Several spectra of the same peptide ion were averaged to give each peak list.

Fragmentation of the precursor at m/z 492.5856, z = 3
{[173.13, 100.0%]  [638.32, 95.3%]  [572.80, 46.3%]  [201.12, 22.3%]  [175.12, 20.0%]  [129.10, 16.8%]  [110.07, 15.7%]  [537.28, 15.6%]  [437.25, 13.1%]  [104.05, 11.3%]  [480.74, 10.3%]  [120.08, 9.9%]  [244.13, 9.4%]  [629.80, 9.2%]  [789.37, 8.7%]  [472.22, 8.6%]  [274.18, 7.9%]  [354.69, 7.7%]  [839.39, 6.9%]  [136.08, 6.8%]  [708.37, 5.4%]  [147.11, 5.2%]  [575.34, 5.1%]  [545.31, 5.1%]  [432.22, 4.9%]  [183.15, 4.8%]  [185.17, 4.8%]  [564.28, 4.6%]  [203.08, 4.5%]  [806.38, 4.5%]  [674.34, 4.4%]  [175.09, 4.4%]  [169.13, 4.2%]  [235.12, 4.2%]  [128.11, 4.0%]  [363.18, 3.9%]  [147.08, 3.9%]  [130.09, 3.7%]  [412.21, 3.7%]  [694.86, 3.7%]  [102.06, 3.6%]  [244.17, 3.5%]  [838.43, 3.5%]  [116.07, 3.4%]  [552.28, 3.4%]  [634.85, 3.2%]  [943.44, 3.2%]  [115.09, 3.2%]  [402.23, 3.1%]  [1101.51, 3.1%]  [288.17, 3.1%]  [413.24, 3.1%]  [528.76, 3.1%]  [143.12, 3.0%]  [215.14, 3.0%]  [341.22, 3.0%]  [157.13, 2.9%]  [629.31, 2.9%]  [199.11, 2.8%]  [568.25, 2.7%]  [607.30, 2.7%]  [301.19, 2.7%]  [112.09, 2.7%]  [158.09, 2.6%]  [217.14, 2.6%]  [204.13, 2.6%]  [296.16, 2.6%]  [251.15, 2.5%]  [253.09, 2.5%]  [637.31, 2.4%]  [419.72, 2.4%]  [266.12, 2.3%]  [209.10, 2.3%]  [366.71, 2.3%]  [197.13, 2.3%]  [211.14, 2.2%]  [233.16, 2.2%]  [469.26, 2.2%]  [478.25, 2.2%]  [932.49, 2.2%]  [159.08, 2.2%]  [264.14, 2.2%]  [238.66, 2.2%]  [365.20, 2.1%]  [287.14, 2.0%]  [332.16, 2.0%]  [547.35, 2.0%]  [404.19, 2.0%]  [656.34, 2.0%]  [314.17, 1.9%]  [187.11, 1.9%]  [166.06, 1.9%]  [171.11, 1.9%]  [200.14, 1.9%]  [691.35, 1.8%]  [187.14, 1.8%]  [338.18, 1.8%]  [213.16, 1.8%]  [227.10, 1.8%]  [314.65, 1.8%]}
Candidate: SLMALHDRDVYR
Confidence: 99%
PTMs: none
Molecular formula: C63H102N20O19S
Monoisotopic mass: 1474.7351 Da
Matched intensity: 64%
Protein match: PFL-like enzyme TdcE (tdcE, P42632)
Location: 514-525
Stretches of unproven order: none
Assignments: 104.05 [immonium M], 110.07 [immonium H], 112.09 [immonium R-NH3], 136.08 [immonium Y], 158.09 [y1-NH3], 173.13 [a2], 175.09 [int MA-CO], 175.12 [y1], 201.12 [b2], 203.08 [int MA], 251.15 [int LH], 253.09 [int HD], 332.16 [b3], 338.18 [y2], 354.69 [y5^2], 412.21 [y6^2], 437.25 [y3], 472.22 [y7-NH3^2], 480.74 [y7^2], 528.76 [y8-NH3^2], 537.28 [y8^2], 552.28 [y4], 564.28 [y9-NH3^2], 572.80 [y9^2], 629.31 [y10-H2O^2], 629.80 [y10-NH3^2], 638.32 [y10^2], 691.35 [y5-NH3], 694.86 [y11^2], 806.38 [y6-NH3], 943.44 [y7-NH3]

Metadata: Source organism: Escherichia coli. Ion dissociation was performed by HCD.